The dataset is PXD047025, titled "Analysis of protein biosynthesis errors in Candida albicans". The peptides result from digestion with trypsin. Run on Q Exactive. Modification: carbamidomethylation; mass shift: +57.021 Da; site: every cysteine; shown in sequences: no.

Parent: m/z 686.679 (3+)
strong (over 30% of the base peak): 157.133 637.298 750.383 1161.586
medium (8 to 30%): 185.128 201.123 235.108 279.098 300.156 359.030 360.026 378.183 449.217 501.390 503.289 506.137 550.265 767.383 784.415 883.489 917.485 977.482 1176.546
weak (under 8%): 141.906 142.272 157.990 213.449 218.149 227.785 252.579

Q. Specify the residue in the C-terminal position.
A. Lysine, K.

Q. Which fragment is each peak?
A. 637.298 y6 | 750.383 y7 | 1161.586 b10 | 157.133 a2 | 883.489 b8 | 300.156 b3 | 784.415 b7 | 449.217 y4 | 550.265 y5 | 378.183 y3 | 201.123 y2-NH3 | 185.128 b2 | 279.098 int(YD) | 218.149 y2

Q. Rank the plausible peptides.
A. AIDLNKEVYDFLSTACAK, high, 99%

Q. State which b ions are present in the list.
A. b2, b3, b7, b8 and b10.

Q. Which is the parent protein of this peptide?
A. Aconitate hydratase, mitochondrial (ACO1, P82611), residues 140 to 157.

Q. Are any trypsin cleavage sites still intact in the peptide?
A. The number of missed sites is 1: after K6.